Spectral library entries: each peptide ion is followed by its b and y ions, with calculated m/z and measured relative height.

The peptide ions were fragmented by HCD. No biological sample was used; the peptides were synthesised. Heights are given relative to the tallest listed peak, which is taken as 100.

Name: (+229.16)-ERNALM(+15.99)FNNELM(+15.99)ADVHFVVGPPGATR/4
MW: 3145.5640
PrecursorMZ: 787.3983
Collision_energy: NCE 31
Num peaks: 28
175.119 7 y1
299.669 7 y6^2
480.760 4 b6^2
501.278 7 y5
569.312 26 y11^2
598.331 56 y6
611.316 4 b8^2
618.846 33 y12^2
655.352 100 y7
668.337 7 b9^2
716.345 85 b16^3
732.859 22 b10^2
754.421 96 y8
765.368 56 b17^3
789.401 30 b11^2
798.391 44 b18^3
831.414 26 b19^3
850.421 11 b20^3
853.489 85 y9
862.919 7 b12^2
898.437 4 b13^2
955.951 85 b14^2
960.513 4 b6
991.491 7 b25^3
1000.557 81 y10
1005.485 48 b15^2
1074.014 4 b16^2
1137.616 11 y11

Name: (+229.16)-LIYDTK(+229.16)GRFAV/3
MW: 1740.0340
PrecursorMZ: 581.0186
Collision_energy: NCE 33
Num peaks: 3
504.314 100 y7^2
699.901 14 y10^2
734.429 43 b4

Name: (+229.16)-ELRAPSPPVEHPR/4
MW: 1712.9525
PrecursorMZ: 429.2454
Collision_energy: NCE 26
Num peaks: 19
175.119 4 y1
205.119 7 y3^2
269.640 2 y4^2
272.172 20 y2
314.703 2 b3^2
350.221 3 b4^2
359.213 4 b1
367.701 2 y6^2
409.231 19 y3
416.227 7 y7^2
442.264 100 b6^2
452.590 2 y12^3
481.603 7 b11^3
490.790 4 b7^2
538.273 28 y4
588.851 21 b9^2
637.342 10 y5
653.372 29 b10^2
734.394 11 y6